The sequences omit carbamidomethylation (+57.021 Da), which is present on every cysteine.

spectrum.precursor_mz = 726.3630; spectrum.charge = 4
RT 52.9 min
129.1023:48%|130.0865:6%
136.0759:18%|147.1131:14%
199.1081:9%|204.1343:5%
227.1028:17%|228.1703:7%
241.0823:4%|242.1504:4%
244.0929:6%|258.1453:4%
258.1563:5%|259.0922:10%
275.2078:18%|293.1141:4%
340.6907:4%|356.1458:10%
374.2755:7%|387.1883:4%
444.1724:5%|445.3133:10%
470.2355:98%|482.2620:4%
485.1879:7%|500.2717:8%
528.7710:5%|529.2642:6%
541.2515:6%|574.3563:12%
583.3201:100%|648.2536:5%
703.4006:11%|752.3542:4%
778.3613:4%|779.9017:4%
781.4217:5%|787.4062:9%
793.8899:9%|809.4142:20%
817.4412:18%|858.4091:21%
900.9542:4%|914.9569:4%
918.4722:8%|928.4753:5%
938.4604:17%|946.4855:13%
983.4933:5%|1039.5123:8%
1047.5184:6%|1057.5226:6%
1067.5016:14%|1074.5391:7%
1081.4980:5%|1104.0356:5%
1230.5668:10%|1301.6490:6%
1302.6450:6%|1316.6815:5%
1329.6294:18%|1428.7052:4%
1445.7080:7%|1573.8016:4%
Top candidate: RTPDLPEEEYVKEEIQENEEAVKK
Estimated confidence: 0.99
Mods: none; Molecular formula: C125H200N32O47; Theoretical neutral mass: 2901.4244 Da; Error: -0.5 ppm; Bond coverage: 21 of 23; Source protein: Telomeric repeat-binding factor 2-interacting protein 1 (TERF2IP, Q9NYB0); Location: 229-252; Neutral mass: 2901.423 Da
Matched peaks:
129.1023:48% [y1-H2O+]|130.0865:6% [y1-NH3+]
136.0759:18% [Y immonium]|147.1131:14% [y1+]
199.1081:9% [internal TP]|204.1343:5% [none]
227.1028:17% [internal PE]|228.1703:7% [internal VK]
241.0823:4% [internal EE-H2O]|242.1504:4% [internal IQ]
244.0929:6% [internal EN]|258.1453:4% [internal KE]
258.1563:5% [b2+]|259.0922:10% [internal EE]
275.2078:18% [y2+]|293.1141:4% [internal EY]
340.6907:4% [b6++]|356.1458:10% [internal PEE]
374.2755:7% [y3+]|387.1883:4% [internal KEE]
444.1724:5% [internal NEEA]|445.3133:10% [y4+]
470.2355:98% [b4+]|482.2620:4% [none]
485.1879:7% [internal PEEE]|500.2717:8% [internal KEEI]
528.7710:5% [y9-H2O++]|529.2642:6% [y9-NH3++]
541.2515:6% [none]|574.3563:12% [y5+]
583.3201:100% [b5+]|648.2536:5% [internal PEEEY]
703.4006:11% [y6+]|752.3542:4% [none]
778.3613:4% [none]|779.9017:4% [none]
781.4217:5% [a7+]|787.4062:9% [y13++]
793.8899:9% [b13++]|809.4142:20% [b7+]
817.4412:18% [y7+]|858.4091:21% [b14++]
900.9542:4% [none]|914.9569:4% [b15++]
918.4722:8% [y15++]|928.4753:5% [y8-H2O+]
938.4604:17% [b8+]|946.4855:13% [y8+]
983.4933:5% [none]|1039.5123:8% [a9+]
1047.5184:6% [y17++]|1057.5226:6% [y9-NH3+]
1067.5016:14% [b9+]|1074.5391:7% [y9+]
1081.4980:5% [none]|1104.0356:5% [none]
1230.5668:10% [b10+]|1301.6490:6% [none]
1302.6450:6% [none]|1316.6815:5% [y11+]
1329.6294:18% [b11+]|1428.7052:4% [none]
1445.7080:7% [y12+]|1573.8016:4% [y13+]

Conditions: The sample was taken from Homo sapiens. Proteins were subjected to digestion with trypsin. Method used for fragmentation: HCD.